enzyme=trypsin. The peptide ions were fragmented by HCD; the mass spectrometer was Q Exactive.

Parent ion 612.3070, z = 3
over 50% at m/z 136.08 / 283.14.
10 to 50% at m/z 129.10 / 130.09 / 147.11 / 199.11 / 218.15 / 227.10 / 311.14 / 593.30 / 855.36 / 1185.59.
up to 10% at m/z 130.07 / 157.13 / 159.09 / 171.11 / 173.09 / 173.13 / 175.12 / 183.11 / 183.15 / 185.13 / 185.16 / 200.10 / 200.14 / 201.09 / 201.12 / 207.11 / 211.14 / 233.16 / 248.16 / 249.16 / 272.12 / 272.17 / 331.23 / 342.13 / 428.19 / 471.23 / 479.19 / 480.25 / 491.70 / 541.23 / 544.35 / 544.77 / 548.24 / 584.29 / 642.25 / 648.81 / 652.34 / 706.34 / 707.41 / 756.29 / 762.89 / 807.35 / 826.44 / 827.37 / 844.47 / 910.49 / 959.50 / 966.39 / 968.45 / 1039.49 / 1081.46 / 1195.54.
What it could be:
- FYLPEPEDHYNVIAK - 99%
Modified residues: none
Chemical formula: C87H123N19O25
Monoisotopic mass: 1833.8938 Da
Bond coverage: 11 of 14
Measured neutral mass: 1833.899 Da
Order taken from the database: F1-Y2, P4-E5, N11-V12
Annotation:
* 129.10 = y1-H2O
* 130.09 = y1-NH3
* 136.08 = imm(Y)
* 147.11 = y1
* 157.13 = IA-CO internal
* 183.15 = LP-CO internal
* 185.13 = IA internal
* 199.11 = PE-CO internal
* 200.14 = y2-H2O
* 201.12 = y2-NH3
* 211.14 = LP internal
* 218.15 = y2
* 227.10 = PE internal
* 283.14 = a2
* 311.14 = b2
* 331.23 = y3
* 342.13 = PED internal
* 471.23 = y12+++
* 479.19 = PEDH internal
* 480.25 = y8++
* 544.35 = y5
* 544.77 = y9++
* 584.29 = y10-H2O++
* 593.30 = y10++
* 642.25 = PEDHY internal
* 648.81 = y11-H2O++
* 706.34 = y12++
* 707.41 = y6
* 756.29 = PEDHYN internal
* 762.89 = y13++
* 844.47 = y7
* 959.50 = y8
* 1185.59 = y10